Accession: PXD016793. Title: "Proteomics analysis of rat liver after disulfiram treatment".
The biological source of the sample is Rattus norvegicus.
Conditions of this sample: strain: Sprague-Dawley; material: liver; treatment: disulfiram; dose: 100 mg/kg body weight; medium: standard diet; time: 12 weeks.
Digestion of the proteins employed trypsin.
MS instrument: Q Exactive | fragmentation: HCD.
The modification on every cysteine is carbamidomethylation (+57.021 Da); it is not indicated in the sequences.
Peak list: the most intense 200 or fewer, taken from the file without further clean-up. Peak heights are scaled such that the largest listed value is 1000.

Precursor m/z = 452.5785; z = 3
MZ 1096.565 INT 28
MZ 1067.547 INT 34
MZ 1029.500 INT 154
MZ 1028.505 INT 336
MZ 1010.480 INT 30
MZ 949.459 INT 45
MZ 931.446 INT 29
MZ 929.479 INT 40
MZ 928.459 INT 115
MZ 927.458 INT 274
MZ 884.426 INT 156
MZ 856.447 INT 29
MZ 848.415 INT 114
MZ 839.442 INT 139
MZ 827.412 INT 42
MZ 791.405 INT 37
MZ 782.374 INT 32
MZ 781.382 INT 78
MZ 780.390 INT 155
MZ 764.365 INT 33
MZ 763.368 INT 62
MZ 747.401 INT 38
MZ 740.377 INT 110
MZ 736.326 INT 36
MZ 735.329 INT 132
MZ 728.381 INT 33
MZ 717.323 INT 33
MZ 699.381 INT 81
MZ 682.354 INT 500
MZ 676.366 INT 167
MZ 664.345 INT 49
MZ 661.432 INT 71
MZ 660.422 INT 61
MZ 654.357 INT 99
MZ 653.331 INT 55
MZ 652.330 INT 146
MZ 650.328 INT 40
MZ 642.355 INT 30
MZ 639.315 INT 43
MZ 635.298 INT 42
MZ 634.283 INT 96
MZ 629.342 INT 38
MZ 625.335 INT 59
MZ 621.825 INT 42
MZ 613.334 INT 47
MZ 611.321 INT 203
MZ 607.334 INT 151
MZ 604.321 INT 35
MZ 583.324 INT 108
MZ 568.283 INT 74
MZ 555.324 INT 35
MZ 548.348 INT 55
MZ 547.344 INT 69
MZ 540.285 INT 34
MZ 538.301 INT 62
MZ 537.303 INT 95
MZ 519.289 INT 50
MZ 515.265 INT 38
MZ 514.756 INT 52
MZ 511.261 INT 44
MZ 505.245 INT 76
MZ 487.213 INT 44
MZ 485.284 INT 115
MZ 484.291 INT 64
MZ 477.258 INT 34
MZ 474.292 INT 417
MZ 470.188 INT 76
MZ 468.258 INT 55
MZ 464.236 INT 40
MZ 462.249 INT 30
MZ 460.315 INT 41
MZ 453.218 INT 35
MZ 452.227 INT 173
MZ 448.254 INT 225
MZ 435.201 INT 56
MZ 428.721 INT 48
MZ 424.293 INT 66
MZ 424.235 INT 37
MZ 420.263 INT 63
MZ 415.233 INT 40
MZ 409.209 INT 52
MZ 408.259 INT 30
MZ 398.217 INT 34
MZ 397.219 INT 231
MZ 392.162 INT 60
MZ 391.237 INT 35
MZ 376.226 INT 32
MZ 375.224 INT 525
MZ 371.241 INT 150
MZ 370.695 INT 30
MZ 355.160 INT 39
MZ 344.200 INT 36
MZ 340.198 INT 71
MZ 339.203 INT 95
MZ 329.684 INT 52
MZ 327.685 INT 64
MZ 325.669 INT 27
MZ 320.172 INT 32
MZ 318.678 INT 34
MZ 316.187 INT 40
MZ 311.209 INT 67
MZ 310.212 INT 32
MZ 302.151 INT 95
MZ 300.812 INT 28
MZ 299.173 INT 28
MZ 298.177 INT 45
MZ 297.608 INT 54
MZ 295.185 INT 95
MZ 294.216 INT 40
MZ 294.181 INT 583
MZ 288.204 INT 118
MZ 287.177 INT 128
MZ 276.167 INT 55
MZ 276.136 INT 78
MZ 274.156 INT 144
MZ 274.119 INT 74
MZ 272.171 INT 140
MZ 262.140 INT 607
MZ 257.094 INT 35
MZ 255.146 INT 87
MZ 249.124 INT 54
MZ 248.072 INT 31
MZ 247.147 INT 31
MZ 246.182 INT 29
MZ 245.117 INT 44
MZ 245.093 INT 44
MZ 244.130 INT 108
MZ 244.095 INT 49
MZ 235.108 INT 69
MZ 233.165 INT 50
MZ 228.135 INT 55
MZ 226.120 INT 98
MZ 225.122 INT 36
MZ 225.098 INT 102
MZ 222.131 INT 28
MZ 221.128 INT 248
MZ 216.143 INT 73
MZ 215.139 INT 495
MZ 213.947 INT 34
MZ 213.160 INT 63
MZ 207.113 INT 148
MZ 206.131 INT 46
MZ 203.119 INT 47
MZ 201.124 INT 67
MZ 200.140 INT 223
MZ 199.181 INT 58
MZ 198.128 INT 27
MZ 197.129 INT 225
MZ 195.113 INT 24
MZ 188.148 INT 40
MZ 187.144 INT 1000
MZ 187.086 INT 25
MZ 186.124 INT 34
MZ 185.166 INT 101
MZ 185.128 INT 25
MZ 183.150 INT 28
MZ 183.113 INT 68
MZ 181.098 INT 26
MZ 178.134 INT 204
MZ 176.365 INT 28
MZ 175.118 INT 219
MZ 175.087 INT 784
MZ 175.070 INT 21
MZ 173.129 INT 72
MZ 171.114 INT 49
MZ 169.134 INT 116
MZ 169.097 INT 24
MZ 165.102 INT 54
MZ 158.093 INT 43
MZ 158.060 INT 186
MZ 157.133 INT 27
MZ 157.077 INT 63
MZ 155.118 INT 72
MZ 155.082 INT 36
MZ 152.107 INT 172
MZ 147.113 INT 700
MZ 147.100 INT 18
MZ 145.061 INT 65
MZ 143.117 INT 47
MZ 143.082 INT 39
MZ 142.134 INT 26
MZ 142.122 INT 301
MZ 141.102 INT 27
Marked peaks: 147.113 [y1 +K] | 294.181 [y2 +F] | 409.209 [y3 +D] | 537.303 [y4 +K] | 652.330 [y5 +D] | 780.390 [y6 +Q] | 927.458 [y7 +F] | 464.236 [y7(2+)] | 1028.505 [y8 +T] | 514.756 [y8(2+)] | 621.825 [y10(2+) +TL] | 215.139 [b2 +LT] | 519.289 [y4-H2O] | 635.298 [y5-NH3] | 763.368 [y6-NH3] | 197.129 [b2-H2O] | 310.212 [b3-H2O] | 187.144 [a2] | 298.177 [int TLT-H2O] | 316.187 [int TLT] | 487.213 [int QDKD] | 188.148 [a2 isotope] | 216.143 [b2 isotope] | 295.185 [y2 isotope] | 538.301 [y4 isotope] | 653.331 [y5 isotope] | 764.365 [y6-NH3 isotope] | 928.459 [y7 isotope] | 1029.500 [y8 isotope]
Proposed sequence: LTLTFQDKDFK (confidence 0.99)
PTMs: none | Formula: C63H98N14O19 | Calculated monoisotopic mass: 1354.7133 Da | Error: +0.3 ppm | Bonds covered: 10 of 10 | Protein: Galectin-2 (Lgals2, Q9Z144) | Position in protein: 84-94 | Protein's organism: Rattus norvegicus | Residues the ladder does not order: none